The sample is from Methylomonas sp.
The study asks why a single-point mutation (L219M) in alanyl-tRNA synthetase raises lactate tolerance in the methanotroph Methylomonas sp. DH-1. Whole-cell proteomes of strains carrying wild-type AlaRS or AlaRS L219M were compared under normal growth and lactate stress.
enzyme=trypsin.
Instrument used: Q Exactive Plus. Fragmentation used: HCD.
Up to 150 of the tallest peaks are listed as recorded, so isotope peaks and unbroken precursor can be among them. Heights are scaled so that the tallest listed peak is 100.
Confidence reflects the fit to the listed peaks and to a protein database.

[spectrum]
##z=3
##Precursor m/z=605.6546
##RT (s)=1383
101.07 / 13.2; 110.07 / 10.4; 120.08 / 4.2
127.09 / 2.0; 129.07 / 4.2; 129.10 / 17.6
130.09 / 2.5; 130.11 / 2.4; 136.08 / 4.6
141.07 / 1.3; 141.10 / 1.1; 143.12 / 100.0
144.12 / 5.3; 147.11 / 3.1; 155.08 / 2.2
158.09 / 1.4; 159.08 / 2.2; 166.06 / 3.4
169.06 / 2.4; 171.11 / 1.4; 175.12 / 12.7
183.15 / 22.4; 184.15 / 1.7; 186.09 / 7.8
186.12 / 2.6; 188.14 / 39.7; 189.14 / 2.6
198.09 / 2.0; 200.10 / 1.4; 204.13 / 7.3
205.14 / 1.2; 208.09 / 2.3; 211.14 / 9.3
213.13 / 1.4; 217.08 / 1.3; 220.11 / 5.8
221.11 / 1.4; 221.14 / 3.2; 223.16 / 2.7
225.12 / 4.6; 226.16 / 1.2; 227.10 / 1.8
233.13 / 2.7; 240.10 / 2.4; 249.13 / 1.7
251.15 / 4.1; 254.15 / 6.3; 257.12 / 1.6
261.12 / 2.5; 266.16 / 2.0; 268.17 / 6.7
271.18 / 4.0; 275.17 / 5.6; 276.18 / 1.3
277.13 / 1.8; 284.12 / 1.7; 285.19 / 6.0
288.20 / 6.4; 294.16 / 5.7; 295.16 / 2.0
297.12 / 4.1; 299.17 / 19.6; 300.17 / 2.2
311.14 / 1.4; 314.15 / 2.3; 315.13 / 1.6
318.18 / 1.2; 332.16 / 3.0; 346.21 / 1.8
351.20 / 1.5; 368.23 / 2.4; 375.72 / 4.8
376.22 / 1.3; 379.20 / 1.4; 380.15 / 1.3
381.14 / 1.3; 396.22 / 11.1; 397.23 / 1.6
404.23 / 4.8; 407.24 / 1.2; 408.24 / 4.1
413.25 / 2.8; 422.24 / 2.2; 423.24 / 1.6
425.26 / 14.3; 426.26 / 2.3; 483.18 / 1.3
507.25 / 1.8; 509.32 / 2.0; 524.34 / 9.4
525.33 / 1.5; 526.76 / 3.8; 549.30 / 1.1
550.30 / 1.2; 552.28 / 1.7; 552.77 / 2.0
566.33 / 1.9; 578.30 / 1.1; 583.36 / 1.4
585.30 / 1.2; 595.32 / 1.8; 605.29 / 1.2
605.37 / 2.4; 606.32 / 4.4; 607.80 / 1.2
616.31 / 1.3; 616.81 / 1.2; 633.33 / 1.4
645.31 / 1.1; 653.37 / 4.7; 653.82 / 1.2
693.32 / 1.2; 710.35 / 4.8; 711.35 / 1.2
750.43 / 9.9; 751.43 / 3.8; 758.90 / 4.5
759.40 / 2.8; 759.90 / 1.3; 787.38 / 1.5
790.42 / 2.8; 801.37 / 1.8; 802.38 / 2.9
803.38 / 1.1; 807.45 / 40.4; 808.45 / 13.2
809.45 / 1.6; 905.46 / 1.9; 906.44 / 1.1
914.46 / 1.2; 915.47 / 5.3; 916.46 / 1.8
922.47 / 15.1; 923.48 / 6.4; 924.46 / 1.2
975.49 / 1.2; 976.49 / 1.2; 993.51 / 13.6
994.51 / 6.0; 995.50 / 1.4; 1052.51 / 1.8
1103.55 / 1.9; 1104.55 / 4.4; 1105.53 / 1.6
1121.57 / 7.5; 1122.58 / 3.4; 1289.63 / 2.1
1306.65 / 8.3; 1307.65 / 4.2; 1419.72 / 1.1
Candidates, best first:
1) (cam)-LQPLGQQADGPEVHIR - highly likely
Elemental formula: C78H127N25O25 | Monoisotopic mass: 1813.9435 Da | Precursor error: -0.8 ppm | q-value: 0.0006 | Neutral mass: 1813.942 Da | Residues the ladder does not order: E12-V13
Marked peaks: 143.12: a1, 807.45: y7, 183.15: internal PL-CO, 299.17: b2, 922.47: y8, 425.26: y3, 993.51: y9, 101.07: imm(Q), 808.45: y7 isotope, 175.12: y1, 396.22: b3, 110.07: imm(H), 750.43: y6, 211.14: internal PL, 1306.65: y12, 186.09: internal GQ, 1121.57: y10, 268.17: internal PLG, 923.48: y8 isotope, 288.20: y2, 994.51: y9 isotope, 144.12: a1 isotope, 404.23: y7++, 375.72: y6++, 653.37: y5, 758.90: y14++, 1104.55: y10-NH3, 1307.65: y12 isotope, 251.15: internal HI, 408.24: y3-NH3, 271.18: a2, 751.43: y6 isotope, 1122.58: y10 isotope, 759.40: y14++ isotope, 790.42: y7-NH3, 223.16: internal HI-CO, 368.23: a3, 314.15: internal GQQ, 426.26: y3 isotope, 300.17: b2 isotope, 155.08: internal GP, 1289.63: y12-NH3, 552.77: y10-NH3++, 127.09: internal GP-CO, 566.33: b5, 227.10: internal PE, 184.15: internal PL-CO isotope, 552.28: y10-H2O++, 284.12: internal GPE, 397.23: b3 isotope, 809.45: y7 2nd isotope, 257.12: internal QQ, 315.13: internal QAD, 200.10: internal QA, 158.09: y1-NH3, 379.20: b3-NH3, 213.13: y3++, 171.11: b1, 376.22: y6++ isotope, 616.31: y11-H2O++, 759.90: y14++ 2nd isotope, 976.49: y9-NH3, 616.81: y11-H2O++ isotope, 318.18: y5-H2O++, 653.82: y12++, 645.31: y12-NH3++, 1419.72: y13, 549.30: b5-NH3